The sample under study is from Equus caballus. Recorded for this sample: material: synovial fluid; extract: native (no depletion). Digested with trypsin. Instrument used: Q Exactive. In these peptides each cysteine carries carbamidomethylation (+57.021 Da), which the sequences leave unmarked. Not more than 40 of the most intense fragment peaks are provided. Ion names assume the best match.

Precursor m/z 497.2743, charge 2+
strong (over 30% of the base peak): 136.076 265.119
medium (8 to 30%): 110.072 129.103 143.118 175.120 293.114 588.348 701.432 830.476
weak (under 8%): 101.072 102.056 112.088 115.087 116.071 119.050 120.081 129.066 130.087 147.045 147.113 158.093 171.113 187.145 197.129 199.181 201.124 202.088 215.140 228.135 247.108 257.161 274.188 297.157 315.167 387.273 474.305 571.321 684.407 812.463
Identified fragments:
ion	m/z
y1	175.12
y2	274.19
y3	387.27
y4	474.31
y5	588.35
y6	701.43
y7	830.48
b2	293.11
y1-NH3	158.09
y2-NH3	257.16
y5-NH3	571.32
y6-NH3	684.41
y7-H2O	812.46
a2	265.12
int SL	201.12
int IN	228.14
int INS-H2O	297.16
int INS	315.17
E immonium	102.06
R-NH3 immonium	112.09
Y immonium	136.08
Call: YEINSLVR [99%]
Modified residues: none
Theoretical neutral mass: 992.5291 Da
Intensity explained: 73%
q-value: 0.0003
Protein: Aggrecan core protein (ACAN, F7C3C6)
Organism: Equus caballus
Precursor neutral mass: 992.534 Da
Residues the ladder does not order: none